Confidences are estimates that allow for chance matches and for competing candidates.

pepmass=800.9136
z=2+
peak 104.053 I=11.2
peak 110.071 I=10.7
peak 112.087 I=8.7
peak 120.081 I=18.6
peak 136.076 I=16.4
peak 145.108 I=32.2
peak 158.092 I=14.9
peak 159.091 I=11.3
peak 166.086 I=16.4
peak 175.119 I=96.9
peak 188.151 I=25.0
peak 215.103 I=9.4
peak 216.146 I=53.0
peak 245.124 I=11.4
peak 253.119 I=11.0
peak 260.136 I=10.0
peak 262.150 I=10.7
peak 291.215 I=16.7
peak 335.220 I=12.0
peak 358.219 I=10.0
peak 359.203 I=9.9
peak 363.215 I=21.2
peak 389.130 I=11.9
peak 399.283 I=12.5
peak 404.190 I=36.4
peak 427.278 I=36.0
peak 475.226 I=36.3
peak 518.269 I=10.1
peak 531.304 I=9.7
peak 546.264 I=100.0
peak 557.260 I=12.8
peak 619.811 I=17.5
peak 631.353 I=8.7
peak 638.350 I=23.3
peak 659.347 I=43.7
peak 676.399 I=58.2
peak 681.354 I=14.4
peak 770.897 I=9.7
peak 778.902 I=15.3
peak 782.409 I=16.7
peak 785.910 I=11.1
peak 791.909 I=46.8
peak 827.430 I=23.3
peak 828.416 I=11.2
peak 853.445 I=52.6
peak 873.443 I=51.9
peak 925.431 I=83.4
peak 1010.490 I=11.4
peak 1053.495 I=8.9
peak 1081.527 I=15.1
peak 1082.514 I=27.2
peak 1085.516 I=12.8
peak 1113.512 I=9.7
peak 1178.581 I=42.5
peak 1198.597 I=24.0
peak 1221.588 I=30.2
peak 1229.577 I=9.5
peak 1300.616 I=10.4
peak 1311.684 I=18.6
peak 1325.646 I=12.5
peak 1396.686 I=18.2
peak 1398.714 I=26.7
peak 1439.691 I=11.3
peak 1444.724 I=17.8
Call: [iTRAQ4plex]-AFPAWADTSILSR with a sodium ion in place of a proton (+21.982 Da); the site is not settled (90%)
Organism: Mus musculus | Neutral mass: 1599.813 Da
Labelled peaks: 175.119 = y1+, 262.150 = y2+, 676.399 = y6+, 619.811 = y11++, 216.146 = b1+, 363.215 = b2+, 531.304 = b4+, 925.431 = b7+, 1113.512 = b9+, 158.092 = y1-NH3+, 245.124 = y2-NH3+, 1053.495 = y9-NH3+, 1221.588 = y11-NH3+, 188.151 = a1+, 335.220 = a2+, 1085.516 = a9+, 791.909 = p-H2O++, 112.087 = R-NH3 immonium, 120.081 = F immonium, 159.091 = W immonium, 145.108 = intact tag

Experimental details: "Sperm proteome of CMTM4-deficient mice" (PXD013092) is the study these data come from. The sample is from Mus musculus. Recorded for this sample: material: sperm; itraq mix: Cmtm4 knockout and wild type. Digestion protease: trypsin. The data come from Q Exactive.